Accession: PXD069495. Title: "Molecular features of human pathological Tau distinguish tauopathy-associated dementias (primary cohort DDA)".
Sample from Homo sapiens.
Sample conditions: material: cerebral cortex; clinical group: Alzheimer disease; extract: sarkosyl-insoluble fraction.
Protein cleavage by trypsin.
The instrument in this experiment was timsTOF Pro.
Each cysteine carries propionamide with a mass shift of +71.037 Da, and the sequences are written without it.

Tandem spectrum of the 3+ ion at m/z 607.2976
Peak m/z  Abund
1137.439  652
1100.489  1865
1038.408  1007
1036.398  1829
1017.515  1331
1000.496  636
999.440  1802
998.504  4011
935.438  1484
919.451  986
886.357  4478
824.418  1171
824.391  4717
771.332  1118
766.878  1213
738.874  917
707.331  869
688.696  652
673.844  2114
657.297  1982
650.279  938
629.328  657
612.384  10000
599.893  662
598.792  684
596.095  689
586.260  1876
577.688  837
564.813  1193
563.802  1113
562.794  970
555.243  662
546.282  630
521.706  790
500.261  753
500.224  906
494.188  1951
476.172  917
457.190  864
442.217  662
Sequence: ATDGEGYKPCDPQVIR
Est. probability: 0.90
Modifications: only the fixed ones | Calculated mass: 1818.8570 Da | Error: +7.6 ppm | Intensity explained: 37% | Taxon: Homo sapiens | Measured neutral mass: 1818.871 Da
Peak identities: y_5 at 612.384, y_14^2 at 824.391, y_8 at 998.504, y_11^2 at 673.844, y_13^2 at 766.878, y_9^2 at 563.802